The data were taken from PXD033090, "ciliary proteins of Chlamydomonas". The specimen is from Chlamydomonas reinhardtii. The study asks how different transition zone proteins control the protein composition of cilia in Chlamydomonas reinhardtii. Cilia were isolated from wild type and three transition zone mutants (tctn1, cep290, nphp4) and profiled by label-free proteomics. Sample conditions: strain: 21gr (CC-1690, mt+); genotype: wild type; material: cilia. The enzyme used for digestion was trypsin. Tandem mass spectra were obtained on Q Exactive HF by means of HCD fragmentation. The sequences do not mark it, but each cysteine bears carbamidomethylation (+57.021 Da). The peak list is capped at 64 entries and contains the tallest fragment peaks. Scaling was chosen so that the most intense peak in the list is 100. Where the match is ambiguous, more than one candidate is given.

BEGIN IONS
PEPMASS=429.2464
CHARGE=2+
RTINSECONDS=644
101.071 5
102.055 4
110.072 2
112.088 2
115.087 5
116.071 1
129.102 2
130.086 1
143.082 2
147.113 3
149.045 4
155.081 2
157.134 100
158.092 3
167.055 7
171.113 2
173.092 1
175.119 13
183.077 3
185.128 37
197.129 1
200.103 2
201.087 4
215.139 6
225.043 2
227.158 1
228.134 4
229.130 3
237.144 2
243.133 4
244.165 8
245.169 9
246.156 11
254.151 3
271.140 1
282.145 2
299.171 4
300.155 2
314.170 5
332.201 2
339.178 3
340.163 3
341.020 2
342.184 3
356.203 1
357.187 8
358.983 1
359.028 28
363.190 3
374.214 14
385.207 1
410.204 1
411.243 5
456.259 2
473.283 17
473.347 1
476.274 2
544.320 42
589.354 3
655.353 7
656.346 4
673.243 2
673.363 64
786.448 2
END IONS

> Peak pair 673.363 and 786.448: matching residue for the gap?
The gap equals 113.085 and corresponds to leucine or isoleucine (L/I), which has a residue mass of 113.084.

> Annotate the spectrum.
y1 +R (175.119); y2 +A (246.156); y3 +Q (374.214); y4 +V (473.283); y4(2+) (237.144); y5 +A (544.320); y6 +E (673.363); y7 +L (786.448); b2 +AL (185.128); b3 +E (314.170); b4 +A (385.207); y1-NH3 (158.092); y2-NH3 (229.130); y3-H2O (356.203); y3-NH3 (357.187); y4-NH3 (456.259); y6-H2O (655.353); a2 (157.134); AV internal (171.113); EA-CO internal (173.092); EA-H2O internal (183.077); QA internal (200.103); EA internal (201.087); LE-CO internal (215.139); VQ internal (228.134); LE internal (243.133); EAV-H2O internal (282.145); AVQ internal (299.171); EAV internal (300.155); imm Q (101.071); imm E (102.055); imm R-NH3 (112.088)

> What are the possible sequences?
ALEAVQAR
Posterior probability: 99%

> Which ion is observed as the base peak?
The signal at m/z 157.134 is annotated a2: the first 2 residues (AL), charge 1+, minus CO.

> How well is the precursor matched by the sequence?
m/z (calc) = 429.2456; error = +1.8 ppm.